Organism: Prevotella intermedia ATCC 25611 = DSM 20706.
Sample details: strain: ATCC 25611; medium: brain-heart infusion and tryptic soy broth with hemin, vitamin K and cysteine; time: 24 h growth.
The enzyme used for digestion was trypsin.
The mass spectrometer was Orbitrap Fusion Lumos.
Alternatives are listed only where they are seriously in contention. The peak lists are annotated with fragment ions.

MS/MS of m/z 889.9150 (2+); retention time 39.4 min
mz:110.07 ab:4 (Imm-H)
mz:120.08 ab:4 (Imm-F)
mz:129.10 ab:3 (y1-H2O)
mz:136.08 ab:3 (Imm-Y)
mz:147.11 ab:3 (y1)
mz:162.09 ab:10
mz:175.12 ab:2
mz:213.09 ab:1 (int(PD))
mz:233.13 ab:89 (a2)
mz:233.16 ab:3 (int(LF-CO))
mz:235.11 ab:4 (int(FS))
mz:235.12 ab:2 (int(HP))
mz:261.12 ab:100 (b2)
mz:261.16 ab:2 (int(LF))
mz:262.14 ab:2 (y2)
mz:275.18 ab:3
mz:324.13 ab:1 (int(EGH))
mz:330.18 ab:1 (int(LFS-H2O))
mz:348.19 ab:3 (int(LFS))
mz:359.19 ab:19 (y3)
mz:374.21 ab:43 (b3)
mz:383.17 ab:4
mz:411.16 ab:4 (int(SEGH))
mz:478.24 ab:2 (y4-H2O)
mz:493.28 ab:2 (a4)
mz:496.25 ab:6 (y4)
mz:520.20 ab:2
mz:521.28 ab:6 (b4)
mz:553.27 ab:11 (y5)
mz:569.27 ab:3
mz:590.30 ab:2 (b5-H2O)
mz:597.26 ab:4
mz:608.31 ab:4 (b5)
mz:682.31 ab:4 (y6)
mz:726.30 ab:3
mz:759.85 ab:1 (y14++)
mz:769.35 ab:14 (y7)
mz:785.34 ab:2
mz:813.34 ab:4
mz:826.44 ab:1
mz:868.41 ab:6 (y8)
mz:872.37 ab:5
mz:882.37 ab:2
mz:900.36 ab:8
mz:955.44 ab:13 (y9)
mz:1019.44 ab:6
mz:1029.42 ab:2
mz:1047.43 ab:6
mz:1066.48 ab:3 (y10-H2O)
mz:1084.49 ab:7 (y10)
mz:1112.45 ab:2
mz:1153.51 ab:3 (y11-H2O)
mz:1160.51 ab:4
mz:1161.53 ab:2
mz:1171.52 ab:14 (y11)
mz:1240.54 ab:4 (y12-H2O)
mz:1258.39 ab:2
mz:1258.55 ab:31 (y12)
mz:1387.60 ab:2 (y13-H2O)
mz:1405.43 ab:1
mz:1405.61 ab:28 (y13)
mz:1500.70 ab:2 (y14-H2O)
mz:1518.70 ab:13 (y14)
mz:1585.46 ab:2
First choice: [Delta:H(2)C(2)]-AYLFSSESVSEGHPDK
ID confidence: 0.85
Could also be: -
Modified residues: an acetaldehyde adduct on the N-terminus; Monoisotopic mass: 1777.8159 Da; Intensity explained: 85%; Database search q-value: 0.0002; Protein: S-adenosylmethionine synthase (metK, A0A1P8JIW5); Protein positions: 2-17; Organism: Prevotella intermedia; Order not fixed by the main ion series: A1-Y2